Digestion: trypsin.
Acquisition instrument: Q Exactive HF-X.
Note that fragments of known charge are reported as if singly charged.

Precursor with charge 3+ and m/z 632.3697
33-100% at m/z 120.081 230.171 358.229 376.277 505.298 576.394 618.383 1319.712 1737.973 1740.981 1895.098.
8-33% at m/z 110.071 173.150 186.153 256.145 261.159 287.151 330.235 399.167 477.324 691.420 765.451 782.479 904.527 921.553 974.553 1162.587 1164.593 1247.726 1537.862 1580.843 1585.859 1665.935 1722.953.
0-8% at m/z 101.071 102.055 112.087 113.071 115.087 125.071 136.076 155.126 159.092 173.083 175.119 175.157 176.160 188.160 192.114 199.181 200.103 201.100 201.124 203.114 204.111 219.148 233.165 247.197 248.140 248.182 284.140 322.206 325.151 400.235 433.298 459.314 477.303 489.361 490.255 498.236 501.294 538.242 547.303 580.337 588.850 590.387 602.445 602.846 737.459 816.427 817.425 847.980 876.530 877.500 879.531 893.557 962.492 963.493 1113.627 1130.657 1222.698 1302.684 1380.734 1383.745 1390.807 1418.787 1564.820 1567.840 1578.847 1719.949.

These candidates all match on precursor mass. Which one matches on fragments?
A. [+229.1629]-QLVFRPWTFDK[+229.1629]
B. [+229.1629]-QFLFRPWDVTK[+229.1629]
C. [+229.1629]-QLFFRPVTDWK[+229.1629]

Answer B: [+229.1629]-QFLFRPWDVTK[+229.1629]. Ion types: b and y; matched: 3 for A, 16 for B and 9 for C.

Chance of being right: 0.99
Fragment annotation: 101.071 [imm. Q], 112.087 [imm. R-NH3], 120.081 [imm. F], 159.092 [imm. W], 201.124 [internal VT], 230.171 [whole tag], 233.165 [internal FL-CO], 256.145 [internal PW-CO], 261.159 [internal FL], 284.140 [internal PW], 330.235 [a1], 358.229 [b1], 376.277 [y1], 399.167 [internal PWD], 459.314 [y2-H2O], 477.303 [a2], 477.324 [y2], 498.236 [internal PWDV], 501.294 [b6-NH3^2], 505.298 [b2], 576.394 [y3], 590.387 [a3], 602.846 [b7^2], 618.383 [b3], 691.420 [y4], 737.459 [a4], 765.451 [b4], 877.500 [y5], 893.557 [a5], 904.527 [b5-NH3], 921.553 [b5], 974.553 [y6], 1113.627 [y7-NH3], 1130.657 [y7], 1302.684 [b8-NH3], 1319.712 [b8], 1390.807 [y9], 1418.787 [b9], 1895.098 [parent]